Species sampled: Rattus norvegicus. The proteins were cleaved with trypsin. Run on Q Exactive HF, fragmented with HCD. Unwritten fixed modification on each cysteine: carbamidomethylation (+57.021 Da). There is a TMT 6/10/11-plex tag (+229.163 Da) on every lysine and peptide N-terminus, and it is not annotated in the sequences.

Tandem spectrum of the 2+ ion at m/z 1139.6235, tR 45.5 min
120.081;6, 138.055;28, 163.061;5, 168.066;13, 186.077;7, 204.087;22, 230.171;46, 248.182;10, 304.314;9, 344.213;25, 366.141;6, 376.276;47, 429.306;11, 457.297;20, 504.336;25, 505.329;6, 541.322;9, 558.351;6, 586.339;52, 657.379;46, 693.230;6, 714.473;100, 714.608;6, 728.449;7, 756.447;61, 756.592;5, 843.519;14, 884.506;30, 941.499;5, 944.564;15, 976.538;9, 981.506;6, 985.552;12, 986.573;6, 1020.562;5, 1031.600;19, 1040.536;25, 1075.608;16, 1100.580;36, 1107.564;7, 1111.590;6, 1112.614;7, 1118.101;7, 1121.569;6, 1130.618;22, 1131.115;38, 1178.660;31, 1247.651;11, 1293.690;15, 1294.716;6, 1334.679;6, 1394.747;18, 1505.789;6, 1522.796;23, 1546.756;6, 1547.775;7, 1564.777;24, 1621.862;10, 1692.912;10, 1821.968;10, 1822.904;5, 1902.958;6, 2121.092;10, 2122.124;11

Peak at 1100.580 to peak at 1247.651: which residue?
The spacing comes out at 147.071. That corresponds to phenylalanine (F), residue mass 147.068.

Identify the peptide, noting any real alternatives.
NLEAVQTDFSTEPLQK
Confidence in the match: 0.99

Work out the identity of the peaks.
120.081 = immonium F, 230.171 = intact tag, 344.213 = b1, 376.276 = y1, 429.306 = a2, 457.297 = b2, 504.336 = y2, 558.351 = a3, 586.339 = b3, 657.379 = b4, 714.473 = y4, 728.449 = a5, 756.447 = b5, 843.519 = y5, 884.506 = b6, 944.564 = y6, 985.552 = b7, 1031.600 = y7, 1100.580 = b8, 1130.618 = precursor-H2O(2+), 1131.115 = precursor-NH3(2+), 1178.660 = y8, 1247.651 = b9, 1293.690 = y9, 1334.679 = b10, 1394.747 = y10, 1522.796 = y11, 1546.756 = b12-H2O, 1564.777 = b12, 1621.862 = y12, 1692.912 = y13, 1902.958 = b15

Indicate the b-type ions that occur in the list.
b1, b2, b3, b4, b5, b6, b7, b8, b9, b10, b12 and b15.

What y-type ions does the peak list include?
y1, y2, y4, y5, y6, y7, y8, y9, y10, y11, y12 and y13.